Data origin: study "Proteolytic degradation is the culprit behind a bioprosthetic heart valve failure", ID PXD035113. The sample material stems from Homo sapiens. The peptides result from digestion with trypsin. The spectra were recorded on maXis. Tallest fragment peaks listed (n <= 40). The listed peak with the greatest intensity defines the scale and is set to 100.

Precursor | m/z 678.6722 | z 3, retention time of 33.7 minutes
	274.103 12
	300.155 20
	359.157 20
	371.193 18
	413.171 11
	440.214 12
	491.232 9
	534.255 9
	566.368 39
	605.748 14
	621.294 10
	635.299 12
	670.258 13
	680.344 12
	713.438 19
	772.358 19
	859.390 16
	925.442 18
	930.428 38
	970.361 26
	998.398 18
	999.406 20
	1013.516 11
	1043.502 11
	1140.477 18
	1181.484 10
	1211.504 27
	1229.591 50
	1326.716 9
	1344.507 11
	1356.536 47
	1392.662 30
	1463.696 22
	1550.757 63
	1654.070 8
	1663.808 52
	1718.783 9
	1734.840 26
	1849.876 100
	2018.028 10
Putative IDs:
- ALDALSAYWIASHTTEER: near certain
Mods: none
Formula: C90H136N24O30
Mass error: +4.6 ppm
Peptide ends: one end was not made by the enzyme
Ion assignments: y4 (534.255); y5 (635.299); y6 (772.358); y7 (859.390); y8 (930.428); y9 (1043.502); y10 (1229.591); y11 (1392.662); y12 (1463.696); y14 (1663.808); y15 (1734.840); y16 (1849.876); y16++ (925.442); b3 (300.155); b4 (371.193)